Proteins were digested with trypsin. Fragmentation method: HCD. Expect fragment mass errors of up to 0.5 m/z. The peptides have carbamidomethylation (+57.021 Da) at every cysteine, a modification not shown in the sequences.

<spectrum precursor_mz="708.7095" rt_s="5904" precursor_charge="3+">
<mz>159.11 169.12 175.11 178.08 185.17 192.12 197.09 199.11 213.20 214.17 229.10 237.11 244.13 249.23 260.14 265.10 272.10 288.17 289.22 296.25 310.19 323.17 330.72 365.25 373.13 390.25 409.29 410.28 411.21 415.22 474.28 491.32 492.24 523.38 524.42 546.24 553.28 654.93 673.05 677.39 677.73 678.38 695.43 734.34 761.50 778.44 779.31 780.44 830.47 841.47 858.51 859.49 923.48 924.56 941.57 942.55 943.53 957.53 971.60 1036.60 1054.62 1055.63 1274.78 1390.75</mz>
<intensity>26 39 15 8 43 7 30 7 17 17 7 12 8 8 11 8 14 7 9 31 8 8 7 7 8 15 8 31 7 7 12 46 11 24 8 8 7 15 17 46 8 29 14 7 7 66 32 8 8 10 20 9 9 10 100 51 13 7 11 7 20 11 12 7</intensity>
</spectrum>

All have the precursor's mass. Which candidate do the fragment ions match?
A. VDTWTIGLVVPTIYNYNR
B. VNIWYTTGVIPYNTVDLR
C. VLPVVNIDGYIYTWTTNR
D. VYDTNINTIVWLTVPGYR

VLPVVNIDGYIYTWTTNR, listed as C. Matched b and y ions by option: 5 for A, 4 for B, 14 for C and 5 for D.

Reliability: secure
Peak identities: y1 175.11, y2 289.22, y3 390.25, y4 491.32, y5 677.39, y6 778.44, y7 941.57, y8 1054.62, y10 1274.78, y11²⁺ 695.43, y14²⁺ 858.51, b2 213.20, b3 310.19, b4 409.29, y2-NH3 272.10, y4-NH3 474.28, y6-NH3 761.50, y7-H2O 923.48, y7-NH3 924.56, y8-H2O 1036.60, a2 185.17, immonium W 159.11, y4 13C 492.24, y6 13C 779.31, y7 13C 942.55, y8 13C 1055.63